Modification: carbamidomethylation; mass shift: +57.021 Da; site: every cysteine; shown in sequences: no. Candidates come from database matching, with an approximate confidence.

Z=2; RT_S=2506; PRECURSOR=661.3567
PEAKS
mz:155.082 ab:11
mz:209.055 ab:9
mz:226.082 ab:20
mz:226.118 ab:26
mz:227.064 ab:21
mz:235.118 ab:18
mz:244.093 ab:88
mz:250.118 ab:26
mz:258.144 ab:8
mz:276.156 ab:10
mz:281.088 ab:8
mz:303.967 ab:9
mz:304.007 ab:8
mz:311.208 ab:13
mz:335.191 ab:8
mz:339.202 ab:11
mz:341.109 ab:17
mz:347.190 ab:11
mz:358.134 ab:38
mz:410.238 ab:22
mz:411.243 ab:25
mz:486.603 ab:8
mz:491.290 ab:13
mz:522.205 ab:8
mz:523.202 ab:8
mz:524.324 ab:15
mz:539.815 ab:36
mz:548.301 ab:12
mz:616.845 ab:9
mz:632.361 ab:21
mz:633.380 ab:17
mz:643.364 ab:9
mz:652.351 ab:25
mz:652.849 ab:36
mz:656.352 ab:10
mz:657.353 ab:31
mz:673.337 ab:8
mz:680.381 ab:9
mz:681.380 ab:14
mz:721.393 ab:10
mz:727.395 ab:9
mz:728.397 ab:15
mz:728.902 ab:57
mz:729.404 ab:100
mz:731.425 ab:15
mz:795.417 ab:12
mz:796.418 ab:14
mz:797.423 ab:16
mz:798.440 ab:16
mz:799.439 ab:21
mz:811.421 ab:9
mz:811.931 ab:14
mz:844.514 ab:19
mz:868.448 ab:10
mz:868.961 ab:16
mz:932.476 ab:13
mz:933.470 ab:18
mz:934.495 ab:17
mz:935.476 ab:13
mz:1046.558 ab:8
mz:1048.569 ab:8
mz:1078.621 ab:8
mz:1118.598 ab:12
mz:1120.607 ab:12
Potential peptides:
- QDPHIVPSISTK (confident)
Modified residues: none
Formula: C58H96N16O19
Calculated mass: 1320.7038 Da
Bond coverage: 6 of 11
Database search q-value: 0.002
Protein: Cytochrome c oxidase subunit 5B, mitochondrial (cox5bb, A0AB13A3X0)
Species: Danio rerio
Neutral mass: 1320.699 Da
Matched peaks:
- b2-H2O, 226.082
- b2-NH3, 227.064
- b2, 244.093
- y3, 335.191
- y9++, 491.290
- y10++, 539.815
- y6, 632.361
- precursor-H2O++, 652.351
- precursor-NH3++, 652.849
- y7, 731.425
- y8, 844.514
- y10, 1078.621

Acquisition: The sample under study is from Danio rerio. Recorded for this sample: material: photoreceptor outer segments (retina); genotype: wild type sibling; time: adult, 5 months; extract: sucrose gradient enriched outer segments. Enzymatic digestion was performed using trypsin. Fragmentation was carried out by HCD, with Q Exactive HF as the instrument.